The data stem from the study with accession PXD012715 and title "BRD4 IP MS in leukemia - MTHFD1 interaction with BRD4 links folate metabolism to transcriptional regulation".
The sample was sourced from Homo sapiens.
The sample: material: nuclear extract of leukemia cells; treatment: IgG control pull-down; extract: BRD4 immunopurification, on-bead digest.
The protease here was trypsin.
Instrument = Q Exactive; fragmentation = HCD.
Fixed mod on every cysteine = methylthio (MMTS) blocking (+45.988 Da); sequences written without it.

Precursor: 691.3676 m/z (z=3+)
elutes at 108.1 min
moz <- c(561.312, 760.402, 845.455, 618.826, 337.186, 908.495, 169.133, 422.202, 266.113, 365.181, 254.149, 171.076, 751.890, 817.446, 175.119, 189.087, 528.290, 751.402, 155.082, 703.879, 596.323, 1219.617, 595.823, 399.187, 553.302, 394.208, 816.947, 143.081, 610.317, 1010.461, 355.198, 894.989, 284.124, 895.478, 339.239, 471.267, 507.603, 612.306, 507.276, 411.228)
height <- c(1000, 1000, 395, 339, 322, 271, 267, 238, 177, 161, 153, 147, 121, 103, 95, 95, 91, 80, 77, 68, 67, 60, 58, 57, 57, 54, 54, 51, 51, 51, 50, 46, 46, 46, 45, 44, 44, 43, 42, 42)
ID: EGPVGLP[+15.9949]GIDGRP[+15.9949]GPIGPAGAR
Estimated probability: 0.70
Runners-up: anything else (0.30)
Observed mass: 2071.081 Da
Annotated peaks: 175.119 [y1]; 471.267 [y5]; 528.290 [y6]; 908.495 [y10]; 561.312 [y12^2+]; 618.826 [y13^2+]; 703.879 [y15^2+]; 760.402 [y16^2+]; 816.947 [y17^2+]; 845.455 [y18^2+]; 894.989 [y19^2+]; 284.124 [b3]; 553.302 [b6]; 1219.617 [y13-17]; 610.317 [y13-17^2+]; 751.402 [y16-18^2+]; 751.890 [y16-17^2+]; 266.113 [b3-18]; 365.181 [b4-18]; 422.202 [b5-18]; 143.081 [int(P[+15.9949]G-28)]; 155.082 [int(GP)]; 171.076 [int(P[+15.9949]G)]; 254.149 [int(GPV)]; 399.187 [int(P[+15.9949]GID)]; 612.306 [int(P[+15.9949]GIDGR)]; 817.446 [y17^2+ 13C]